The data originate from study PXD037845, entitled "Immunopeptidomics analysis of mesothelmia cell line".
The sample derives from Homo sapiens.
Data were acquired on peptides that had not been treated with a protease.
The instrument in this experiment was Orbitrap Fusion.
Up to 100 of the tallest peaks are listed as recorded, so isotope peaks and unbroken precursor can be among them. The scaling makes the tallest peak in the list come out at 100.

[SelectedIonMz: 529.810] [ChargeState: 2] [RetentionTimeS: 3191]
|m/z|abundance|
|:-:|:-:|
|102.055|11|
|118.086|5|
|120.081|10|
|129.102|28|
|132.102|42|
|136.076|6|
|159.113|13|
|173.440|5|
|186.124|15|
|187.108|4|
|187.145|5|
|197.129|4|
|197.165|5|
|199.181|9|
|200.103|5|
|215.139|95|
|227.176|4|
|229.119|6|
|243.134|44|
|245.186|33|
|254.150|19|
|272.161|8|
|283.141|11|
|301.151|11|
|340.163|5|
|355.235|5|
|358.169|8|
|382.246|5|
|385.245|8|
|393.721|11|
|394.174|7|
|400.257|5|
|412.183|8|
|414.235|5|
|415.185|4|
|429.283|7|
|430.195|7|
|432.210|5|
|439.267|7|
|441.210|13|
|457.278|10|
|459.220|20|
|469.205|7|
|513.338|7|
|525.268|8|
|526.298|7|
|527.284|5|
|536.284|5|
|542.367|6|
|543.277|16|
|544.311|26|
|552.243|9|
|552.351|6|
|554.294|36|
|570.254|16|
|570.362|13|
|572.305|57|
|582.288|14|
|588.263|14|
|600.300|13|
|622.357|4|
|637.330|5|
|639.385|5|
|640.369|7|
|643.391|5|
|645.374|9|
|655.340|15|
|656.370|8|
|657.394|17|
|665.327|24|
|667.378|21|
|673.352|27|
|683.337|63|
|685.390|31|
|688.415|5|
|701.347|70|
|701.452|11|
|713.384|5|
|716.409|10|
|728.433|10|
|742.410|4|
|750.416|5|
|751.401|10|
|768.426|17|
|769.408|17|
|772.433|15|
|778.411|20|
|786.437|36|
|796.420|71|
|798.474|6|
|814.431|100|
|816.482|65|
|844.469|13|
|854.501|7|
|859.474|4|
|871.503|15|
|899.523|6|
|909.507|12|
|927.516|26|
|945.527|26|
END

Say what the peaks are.
y1 132.10, y2 245.19, y7 701.45, y8 816.48, y9 945.53, b2 243.13, b4 415.19, b5 543.28, b6 600.30, b7 701.35, b8 814.43, b9 927.52, y2-H2O 227.18, y8-H2O 798.47, b5-H2O 525.27, b6-H2O 582.29, b7-H2O 683.34, b8-H2O 796.42, b9-H2O 909.51, a2 215.14, a6 572.31, a7 673.35, a8 786.44, a9 899.52, internal GK 186.12, internal GTI-H2O 254.15, internal GTI 272.16, internal DGK 301.15, internal GTIL 385.25, internal KGTI 400.26, internal EDGK 430.20, E immonium 102.06

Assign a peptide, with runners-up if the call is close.
IEDGKGTILI
Est. probability: 0.99

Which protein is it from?
SUMO-activating enzyme subunit 2 (UBA2, Q9UBT2), residues 482 to 491.

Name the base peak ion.
The ion b8 gives the peak at m/z 814.431; it corresponds to the first 8 residues (IEDGKGTI), charge 1+.

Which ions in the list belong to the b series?
b2, b4, b5, b6, b7, b8 and b9.